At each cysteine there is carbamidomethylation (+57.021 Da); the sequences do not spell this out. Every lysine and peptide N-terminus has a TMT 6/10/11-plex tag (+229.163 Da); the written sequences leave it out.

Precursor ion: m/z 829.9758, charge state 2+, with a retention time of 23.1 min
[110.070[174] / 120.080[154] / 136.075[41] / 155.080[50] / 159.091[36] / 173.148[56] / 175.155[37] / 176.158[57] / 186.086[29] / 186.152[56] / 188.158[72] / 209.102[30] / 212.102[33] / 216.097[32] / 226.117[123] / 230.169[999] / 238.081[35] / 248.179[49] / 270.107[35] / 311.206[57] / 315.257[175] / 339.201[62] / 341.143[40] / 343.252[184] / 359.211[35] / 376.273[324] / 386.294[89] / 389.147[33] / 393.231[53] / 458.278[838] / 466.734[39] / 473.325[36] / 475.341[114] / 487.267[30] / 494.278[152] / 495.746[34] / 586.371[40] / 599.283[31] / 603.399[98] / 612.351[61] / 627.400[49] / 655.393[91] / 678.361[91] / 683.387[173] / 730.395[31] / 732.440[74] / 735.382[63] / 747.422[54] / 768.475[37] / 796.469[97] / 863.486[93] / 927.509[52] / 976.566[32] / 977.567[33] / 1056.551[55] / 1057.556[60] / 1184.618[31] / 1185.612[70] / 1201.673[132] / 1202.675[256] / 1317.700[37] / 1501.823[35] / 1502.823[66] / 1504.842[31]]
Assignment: LDPGAIMEQVK, probability 99%
PTMs: only the fixed ones
Calculated monoisotopic mass: 1657.9479 Da
Bond coverage: 9 of 10
Precursor neutral mass: 1657.937 Da
Order not shown by the fragments: P3-G4
Peaks accounted for: 376.27 (y1 +K); 475.34 (y2 +V); 603.40 (y3 +Q); 732.44 (y4 +E); 863.49 (y5 +M); 976.57 (y6 +I); 1201.67 (y9 +PGA); 343.25 (b1 +L); 458.28 (b2 +D); 612.35 (b4 +PG); 683.39 (b5 +A); 796.47 (b6 +I); 927.51 (b7 +M); 1056.55 (b8 +E); 1184.62 (b9 +Q); 586.37 (y3-17); 315.26 (a1); 655.39 (a5); 768.48 (a6); 155.08 (int. PG); 226.12 (int. PGA); 270.11 (int. DPG); 339.20 (int. PGAI); 341.14 (int. DPGA); 389.15 (int. MEQ); 599.28 (int. PGAIME); 230.17 (tag ion); 977.57 (y6 13C); 1057.56 (b8 13C)

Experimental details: They suggest casein labelled with tandem mass tags (TMT) and measured in four runs, possibly as a method or standard test. Protein digestion was performed with trypsin. Dissociation method: HCD.